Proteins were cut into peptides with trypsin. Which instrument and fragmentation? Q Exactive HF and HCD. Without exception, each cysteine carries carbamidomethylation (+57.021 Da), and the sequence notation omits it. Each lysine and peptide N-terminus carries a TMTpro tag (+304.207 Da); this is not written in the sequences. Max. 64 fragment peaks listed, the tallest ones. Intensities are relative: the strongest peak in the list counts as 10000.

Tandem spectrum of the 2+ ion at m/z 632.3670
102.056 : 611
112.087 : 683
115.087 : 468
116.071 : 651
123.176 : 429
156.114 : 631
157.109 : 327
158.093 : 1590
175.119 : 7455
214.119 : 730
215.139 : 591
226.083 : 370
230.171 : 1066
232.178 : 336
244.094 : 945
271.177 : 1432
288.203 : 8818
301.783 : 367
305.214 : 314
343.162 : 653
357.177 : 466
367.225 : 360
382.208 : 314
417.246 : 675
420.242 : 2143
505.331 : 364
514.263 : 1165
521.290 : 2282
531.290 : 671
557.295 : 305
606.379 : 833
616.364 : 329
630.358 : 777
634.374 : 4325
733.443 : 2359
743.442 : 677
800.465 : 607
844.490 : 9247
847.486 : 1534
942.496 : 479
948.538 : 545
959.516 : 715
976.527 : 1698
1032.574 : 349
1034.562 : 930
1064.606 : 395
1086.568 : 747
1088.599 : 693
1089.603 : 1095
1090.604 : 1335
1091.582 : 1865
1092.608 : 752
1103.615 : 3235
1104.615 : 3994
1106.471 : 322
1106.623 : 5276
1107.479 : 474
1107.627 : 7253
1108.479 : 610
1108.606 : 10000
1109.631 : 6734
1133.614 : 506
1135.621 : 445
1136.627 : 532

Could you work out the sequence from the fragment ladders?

The precursor at m/z 632.3670, charge 2+, has a neutral mass of 1262.719 Da.

y ladder as read from the C-terminus, with water plus a proton (19.018) as the base:
y1 175.119: +156.101 = R
y2 288.203: +113.084 = L/I
y3 417.246: +129.043 = E
y4 531.290: +114.044 = N
y5 630.358: +99.068 = V
y6 743.442: +113.084 = L/I
y7 844.490: +101.048 = T
Last y -> MH+ (whole peptide): 419.24 = D with the terminal +304.21

With a proton (1.007) as the starting point, the b ladder from the N-terminus reads:
b1 420.242: +419.235 = D with the terminal +304.21
b2 521.290: +101.048 = T
b3 634.374: +113.084 = L/I
b4 733.443: +99.069 = V
b5 847.486: +114.043 = N
b6 976.527: +129.041 = E
b7 1089.603: +113.076 = L/I
How far from the last b ion to MH+ minus water? 156.11 = R

Answer: the peptide is DTIVNELR, with calculated mass 1262.716 Da. Note that the steps do not separate L from I.

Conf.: secure, 99%
Identified fragments: [(102.056, "Imm-E"), (112.087, "Imm-R-NH3"), (157.109, "y1-H2O"), (158.093, "y1-NH3"), (175.119, "y1"), (214.119, "internal VN"), (215.139, "internal TI"), (226.083, "internal NE-H2O"), (244.094, "internal NE"), (271.177, "y2-NH3"), (288.203, "y2"), (305.214, "intact tag"), (343.162, "internal VNE"), (357.177, "internal NEL"), (417.246, "y3"), (420.242, "b1"), (514.263, "y4-NH3"), (521.290, "b2"), (531.290, "y4"), (606.379, "a3"), (616.364, "b3-H2O"), (630.358, "y5"), (634.374, "b3"), (733.443, "b4"), (743.442, "y6"), (844.490, "y7"), (847.486, "b5"), (948.538, "a6"), (976.527, "b6"), (1089.603, "b7"), (1090.604, "b7 isotope")]